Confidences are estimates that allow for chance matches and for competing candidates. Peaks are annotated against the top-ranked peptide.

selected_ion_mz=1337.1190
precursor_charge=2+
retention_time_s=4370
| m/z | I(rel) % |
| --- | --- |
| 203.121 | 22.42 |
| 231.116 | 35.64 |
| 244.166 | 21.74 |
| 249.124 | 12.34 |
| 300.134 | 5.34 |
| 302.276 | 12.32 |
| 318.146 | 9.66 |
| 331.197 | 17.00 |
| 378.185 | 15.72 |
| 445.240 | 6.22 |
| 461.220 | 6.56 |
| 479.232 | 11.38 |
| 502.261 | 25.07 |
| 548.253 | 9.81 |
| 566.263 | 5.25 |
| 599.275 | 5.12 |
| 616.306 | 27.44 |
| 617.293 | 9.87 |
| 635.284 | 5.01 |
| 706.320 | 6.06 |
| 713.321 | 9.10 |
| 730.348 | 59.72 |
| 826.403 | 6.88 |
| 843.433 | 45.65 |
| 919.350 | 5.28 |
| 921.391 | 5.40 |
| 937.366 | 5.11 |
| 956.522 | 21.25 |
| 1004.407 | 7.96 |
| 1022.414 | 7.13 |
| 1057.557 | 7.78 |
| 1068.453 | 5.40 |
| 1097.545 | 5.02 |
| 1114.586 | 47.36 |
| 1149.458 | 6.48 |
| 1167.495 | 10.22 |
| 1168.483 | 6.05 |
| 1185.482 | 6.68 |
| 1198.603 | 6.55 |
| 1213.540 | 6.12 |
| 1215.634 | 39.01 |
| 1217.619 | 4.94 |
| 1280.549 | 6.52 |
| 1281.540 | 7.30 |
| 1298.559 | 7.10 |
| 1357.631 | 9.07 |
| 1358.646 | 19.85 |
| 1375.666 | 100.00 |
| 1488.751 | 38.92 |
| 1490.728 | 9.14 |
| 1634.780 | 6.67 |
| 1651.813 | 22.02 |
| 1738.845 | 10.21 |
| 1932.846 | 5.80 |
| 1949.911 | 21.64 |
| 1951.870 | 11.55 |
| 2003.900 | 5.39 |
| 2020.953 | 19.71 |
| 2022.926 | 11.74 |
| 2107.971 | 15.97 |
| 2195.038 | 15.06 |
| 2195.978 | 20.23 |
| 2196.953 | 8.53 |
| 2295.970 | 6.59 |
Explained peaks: y_2 244.166; y_3 331.197; y_4 445.240; y_5 502.261; y_6 616.306; y_7 730.348; y_8 843.433; y_9 956.522; y_10 1057.557; y_11 1114.586; y_12 1215.634; y_13 1375.666; y_14 1488.751; y_15 1651.813; y_15^2 826.403; y_16 1738.845; y_19 1949.911; y_20 2020.953; y_21 2107.971; b_2 231.116; b_3 378.185; b_4 479.232; b_5 566.263; b_12 1185.482; y_6-NH3 599.275; y_7-NH3 713.321; y_12-NH3 1198.603; y_13-NH3 1358.646; y_15-NH3 1634.780; y_20-NH3 2003.900; y_24-NH3^2 1213.540; b_4-H2O 461.220; b_5-H2O 548.253; b_6-H2O 635.284; b_7-H2O 706.320; b_11-H2O 1004.407; a_2 203.121; internal FT 249.124
Best hit: MVFTSSAD[Dehydrated]GGSYIC[Carbamidomethyl]TGTLLNNGNSPK
How sure: 80%
Precursor neutral mass: 2672.223 Da

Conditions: Enzymatic digestion was performed using trypsin. Acquired on Q Exactive HF-X with HCD.